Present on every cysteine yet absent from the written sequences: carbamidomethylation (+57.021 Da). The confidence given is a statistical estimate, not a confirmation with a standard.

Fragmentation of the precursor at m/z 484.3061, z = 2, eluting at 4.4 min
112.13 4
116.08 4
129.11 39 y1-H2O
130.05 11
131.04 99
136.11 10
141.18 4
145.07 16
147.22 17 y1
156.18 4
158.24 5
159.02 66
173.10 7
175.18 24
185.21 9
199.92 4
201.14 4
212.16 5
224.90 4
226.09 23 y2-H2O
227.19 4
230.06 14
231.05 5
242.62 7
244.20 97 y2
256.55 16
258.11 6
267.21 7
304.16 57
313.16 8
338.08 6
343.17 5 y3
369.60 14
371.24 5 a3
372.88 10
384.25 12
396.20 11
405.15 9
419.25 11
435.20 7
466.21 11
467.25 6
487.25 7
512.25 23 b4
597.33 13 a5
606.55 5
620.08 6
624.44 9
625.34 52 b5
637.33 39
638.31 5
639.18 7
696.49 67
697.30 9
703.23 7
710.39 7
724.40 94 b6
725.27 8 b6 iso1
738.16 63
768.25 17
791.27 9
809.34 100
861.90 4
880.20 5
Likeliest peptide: NRQLLVPK
Conf.: 0.99
PTMs: none
Elemental formula: C43H78N14O11
Cleavages seen: 4 of 7
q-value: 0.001
Precursor neutral mass: 966.598 Da
Order not fixed by the main ion series: N1-L4

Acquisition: Spectral libraries for DIA and PRM assays of viral proteins were also generated. Proteins were cut into peptides with trypsin. Instrument of acquisition: Orbitrap Fusion Lumos. MS2 resolution: low (0.5 m/z tolerance).